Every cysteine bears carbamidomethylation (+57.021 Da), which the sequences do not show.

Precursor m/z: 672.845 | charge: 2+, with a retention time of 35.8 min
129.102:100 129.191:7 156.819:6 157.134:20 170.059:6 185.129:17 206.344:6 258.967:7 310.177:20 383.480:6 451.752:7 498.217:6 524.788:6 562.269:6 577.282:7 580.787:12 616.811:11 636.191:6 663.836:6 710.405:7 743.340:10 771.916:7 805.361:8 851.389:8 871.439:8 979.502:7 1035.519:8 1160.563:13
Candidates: {"LASTTKCSSVKY": 0.90}
Mods: only the fixed ones
Theoretical neutral mass: 1343.6755 Da
Explained intensity: 34%
Bonds covered: 4 of 11
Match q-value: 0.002
Stretches of unproven order: L1-A2, S3-T5, C7-V10, K11-Y12
Peak assignments: y2 310.18, y6 743.34, y7 871.44, y10 1160.56, y10^2+ 580.79, b2 185.13, b10 1035.52, a2 157.13, precursor-H2O^2+ 663.84

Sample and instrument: Digested with Asp-N. Note that the data were acquired on Orbitrap Exploris 480 with HCD fragmentation.